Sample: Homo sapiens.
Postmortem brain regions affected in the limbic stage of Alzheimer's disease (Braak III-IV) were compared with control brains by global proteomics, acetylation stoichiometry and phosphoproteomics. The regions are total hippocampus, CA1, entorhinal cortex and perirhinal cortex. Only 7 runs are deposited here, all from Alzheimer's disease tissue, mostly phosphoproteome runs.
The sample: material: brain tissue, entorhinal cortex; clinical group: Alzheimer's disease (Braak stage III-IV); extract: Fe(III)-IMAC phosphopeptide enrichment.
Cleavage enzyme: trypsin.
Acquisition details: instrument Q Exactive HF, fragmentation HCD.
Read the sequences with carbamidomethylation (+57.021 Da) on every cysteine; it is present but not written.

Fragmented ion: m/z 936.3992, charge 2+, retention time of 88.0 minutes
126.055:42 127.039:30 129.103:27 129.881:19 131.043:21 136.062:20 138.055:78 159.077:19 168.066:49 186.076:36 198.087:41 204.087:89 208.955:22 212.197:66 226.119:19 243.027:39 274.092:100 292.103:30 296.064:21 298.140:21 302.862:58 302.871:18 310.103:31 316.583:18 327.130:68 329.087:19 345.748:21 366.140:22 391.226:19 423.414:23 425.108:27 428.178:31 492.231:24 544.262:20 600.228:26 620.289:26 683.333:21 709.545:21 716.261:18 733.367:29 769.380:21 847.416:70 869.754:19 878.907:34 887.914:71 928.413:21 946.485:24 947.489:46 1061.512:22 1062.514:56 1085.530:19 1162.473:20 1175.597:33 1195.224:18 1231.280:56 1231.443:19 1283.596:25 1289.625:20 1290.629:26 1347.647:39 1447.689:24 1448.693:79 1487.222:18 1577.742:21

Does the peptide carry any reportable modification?
Yes, it carries phosphorylation on S1.

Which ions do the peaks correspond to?
y4 492.231, y5 +Q 620.289, y6 +L 733.367, y8 +GG 847.416, y9 +V 946.485, y10 +D 1061.512, y12 +DL 1289.625, y14 +TG 1447.689, b2 +S[Phospho]Q 296.064, b3 +E 425.108, y1-18 129.103, b2-98 198.087, b3-98 327.130, b4-98 428.178, b6-98 600.228, y12 isotope 1290.629

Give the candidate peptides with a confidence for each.
S[Phospho]QETGDLDVGGLQETDK (0.99)